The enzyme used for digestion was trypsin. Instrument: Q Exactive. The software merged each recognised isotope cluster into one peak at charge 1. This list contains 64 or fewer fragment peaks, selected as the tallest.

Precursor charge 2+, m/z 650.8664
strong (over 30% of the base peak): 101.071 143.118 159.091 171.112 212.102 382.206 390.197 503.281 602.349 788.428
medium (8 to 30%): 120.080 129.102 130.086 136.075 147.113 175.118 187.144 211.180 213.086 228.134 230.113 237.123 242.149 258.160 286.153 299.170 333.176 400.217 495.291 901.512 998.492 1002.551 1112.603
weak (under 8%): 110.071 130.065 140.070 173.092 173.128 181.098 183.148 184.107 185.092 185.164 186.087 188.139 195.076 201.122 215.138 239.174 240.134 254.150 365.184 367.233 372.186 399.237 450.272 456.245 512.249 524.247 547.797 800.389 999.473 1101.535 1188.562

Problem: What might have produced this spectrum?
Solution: GLQTIWVIGGEK - high, 99%

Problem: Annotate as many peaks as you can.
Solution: y7+ 788.428, a2+ 143.118, y4+ 390.197, y5+ 503.281, imm. Q 101.071, b2+ 171.112, y6+ 602.349, internal QT-H2O 212.102, b4-H2O+ 382.206, imm. W 159.091, y8+ 901.512, b3+ 299.170, y9+ 1002.551, y1-H2O+ 129.102, y10-H2O+ 1112.603, y3+ 333.176, y1+ 147.113, b4+ 400.217, internal WV 286.153, y1-NH3+ 130.086, internal QT 230.113, internal TI-CO 187.144, internal LQ 242.149, b5-H2O+ 495.291, internal IGG 228.134, internal WV-CO 258.160, internal TI 215.138, internal IWV 399.237, y4-H2O+ 372.186

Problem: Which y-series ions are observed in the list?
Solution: y1, y3, y4, y5, y6, y7, y8 and y9.

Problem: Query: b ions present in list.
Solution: b2, b3 and b4.

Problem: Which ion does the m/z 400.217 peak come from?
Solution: The annotation at m/z 400.217 is b4+, which stands for the first 4 residues (GLQT), charge 1+.